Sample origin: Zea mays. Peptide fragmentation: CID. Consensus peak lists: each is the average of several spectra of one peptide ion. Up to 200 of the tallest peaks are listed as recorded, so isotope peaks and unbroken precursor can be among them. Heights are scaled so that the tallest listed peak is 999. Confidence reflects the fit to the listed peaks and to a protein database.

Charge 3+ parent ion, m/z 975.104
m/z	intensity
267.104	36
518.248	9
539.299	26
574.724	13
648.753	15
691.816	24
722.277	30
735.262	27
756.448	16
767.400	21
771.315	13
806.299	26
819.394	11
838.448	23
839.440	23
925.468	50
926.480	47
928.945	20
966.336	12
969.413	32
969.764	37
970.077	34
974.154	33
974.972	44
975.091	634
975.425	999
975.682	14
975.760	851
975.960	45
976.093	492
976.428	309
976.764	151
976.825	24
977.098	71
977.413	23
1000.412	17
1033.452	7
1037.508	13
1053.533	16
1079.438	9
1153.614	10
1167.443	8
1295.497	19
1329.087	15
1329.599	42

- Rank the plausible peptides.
  HEYSSMAC[Carbamidomethyl]TVEFVDDVQSAIDHINR (high, 99%)

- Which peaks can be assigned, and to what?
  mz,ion
539.30,y4+
767.40,y6+
838.45,y7+
925.47,y8+
1053.53,y9+
691.82,y12++
928.95,y16++
1329.09,y23++
267.10,b2+
735.26,b6+
806.30,b7+
966.34,b8+
1295.50,b11+
771.32,b13++
518.25,y9-H2O++
574.72,b10-H2O++
969.41,precursor-NH3+++
975.09,precursor+++
839.44,y7+ iso1
926.48,y8+ iso1
975.43,precursor+++ iso1
975.76,precursor+++ iso2
976.09,precursor+++ iso3
1329.60,y23++ iso1

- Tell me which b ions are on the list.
  b2, b6, b7, b8, b11 and b13.

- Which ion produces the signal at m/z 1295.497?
  m/z 1295.497 is assigned as b11+, that is, the first 11 residues (HEYSSMACTVE), charge 1+.

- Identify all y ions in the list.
  y4, y6, y7, y8, y9, y12, y16 and y23.